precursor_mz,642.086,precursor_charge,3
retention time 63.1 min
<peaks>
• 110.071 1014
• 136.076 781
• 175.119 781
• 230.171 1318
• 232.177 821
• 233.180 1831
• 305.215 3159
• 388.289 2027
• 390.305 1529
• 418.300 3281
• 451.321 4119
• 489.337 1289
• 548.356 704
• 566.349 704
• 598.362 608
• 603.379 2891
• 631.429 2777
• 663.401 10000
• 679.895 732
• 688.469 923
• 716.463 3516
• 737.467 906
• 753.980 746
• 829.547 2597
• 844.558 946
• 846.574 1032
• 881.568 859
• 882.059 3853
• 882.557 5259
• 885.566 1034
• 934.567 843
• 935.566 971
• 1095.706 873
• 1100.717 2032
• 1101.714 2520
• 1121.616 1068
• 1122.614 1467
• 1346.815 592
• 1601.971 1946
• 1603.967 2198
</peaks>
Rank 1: (tmtpro)-IANLLK(tmtpro)PDK(tmtpro) (99%)
Calculated monoisotopic mass: 1923.2339 Da
Intensity explained: 52%
Bond coverage: 8 of 8
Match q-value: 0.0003
Source protein: Retinol-binding protein 1 (RBP1, P09455)
Position in protein: 33-41
Precursor neutral mass: 1923.236 Da
Order not shown by the fragments: none
Interpreted peaks:
  305.215 whole tag
  390.305 a1
  418.300 b1
  451.321 y1
  489.337 b2
  548.356 y4²⁺
  566.349 y2
  603.379 b3
  631.429 b6²⁺
  663.401 y3
  688.469 a4
  716.463 b4
  737.467 b8²⁺
  753.980 y8²⁺
  829.547 b5
  1095.706 y4

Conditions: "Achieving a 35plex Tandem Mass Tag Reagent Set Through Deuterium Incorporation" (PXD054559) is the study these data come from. The biological material was derived from Homo sapiens. Sample conditions: material: cells. Protease used: trypsin. Method used for fragmentation: HCD.